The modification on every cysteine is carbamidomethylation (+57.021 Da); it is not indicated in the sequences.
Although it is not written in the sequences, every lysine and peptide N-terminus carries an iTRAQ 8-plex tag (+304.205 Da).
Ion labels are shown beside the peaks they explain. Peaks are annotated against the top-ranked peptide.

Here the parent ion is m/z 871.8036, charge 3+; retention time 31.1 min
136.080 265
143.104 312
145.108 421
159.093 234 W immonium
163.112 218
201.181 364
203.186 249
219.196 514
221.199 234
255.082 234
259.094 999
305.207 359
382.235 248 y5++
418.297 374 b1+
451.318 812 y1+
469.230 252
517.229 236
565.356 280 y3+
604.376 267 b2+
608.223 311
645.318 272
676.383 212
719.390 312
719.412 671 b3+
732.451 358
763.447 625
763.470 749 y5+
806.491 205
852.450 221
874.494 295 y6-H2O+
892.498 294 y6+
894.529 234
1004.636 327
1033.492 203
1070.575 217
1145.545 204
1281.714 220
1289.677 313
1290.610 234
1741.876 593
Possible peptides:
* IWDPETGEGMTSIEPTGGK (prob. 90%)
Modifications: only the fixed ones | Formula: C100[13C]14H181N27[15N]2O38S | Precursor mass error: +24.3 ppm | Backbone bonds with an ion: 7 of 18 | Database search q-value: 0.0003 | Order taken from the database: P4-I13, P15-T16

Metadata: The specimen is from Arachis hypogaea. Sample conditions: run type: fraction series; material: shell; extract: high-pH reversed-phase peptide fraction; itraq channels: mixed treatment conditions. The proteins underwent trypsin digestion. These spectra were measured on TripleTOF 5600.